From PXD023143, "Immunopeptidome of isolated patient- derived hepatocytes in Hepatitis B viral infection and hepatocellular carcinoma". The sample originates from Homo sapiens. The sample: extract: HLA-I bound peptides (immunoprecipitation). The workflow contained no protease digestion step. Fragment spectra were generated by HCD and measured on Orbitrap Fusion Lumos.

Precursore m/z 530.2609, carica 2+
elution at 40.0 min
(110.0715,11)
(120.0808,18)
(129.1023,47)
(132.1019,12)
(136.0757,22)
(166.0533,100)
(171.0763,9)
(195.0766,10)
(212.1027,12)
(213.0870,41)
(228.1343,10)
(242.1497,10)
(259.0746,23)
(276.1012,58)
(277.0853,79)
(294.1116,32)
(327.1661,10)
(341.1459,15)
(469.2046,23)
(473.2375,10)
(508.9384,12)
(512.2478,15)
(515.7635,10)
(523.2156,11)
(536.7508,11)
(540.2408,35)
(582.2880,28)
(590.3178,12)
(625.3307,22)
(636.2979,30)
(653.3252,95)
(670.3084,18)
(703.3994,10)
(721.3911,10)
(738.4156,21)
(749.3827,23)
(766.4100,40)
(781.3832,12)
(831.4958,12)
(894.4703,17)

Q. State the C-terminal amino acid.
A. Methionine, written M.

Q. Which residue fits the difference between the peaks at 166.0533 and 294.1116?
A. Subtraction gives 128.0583, which matches the residue mass of glutamine (Q) (128.0586).

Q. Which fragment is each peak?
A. 166.05 is y1 +M[+15.9949] | 294.11 is y2 +Q | 582.29 is b5 | 653.33 is b6 +A | 766.41 is b7 +I | 894.47 is b8 +Q | 276.10 is y2-H2O | 277.09 is y2-NH3 | 636.30 is b6-NH3 | 749.38 is b7-NH3 | 625.33 is a6 | 738.42 is a7 | 242.15 is int(IQ) | 341.15 is int(PEN) | 469.20 is int(PENQ) | 540.24 is int(PENQA)

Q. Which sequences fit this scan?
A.
- LPENQAIQM[+15.9949] | secure

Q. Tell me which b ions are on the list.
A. b5, b6, b7 and b8.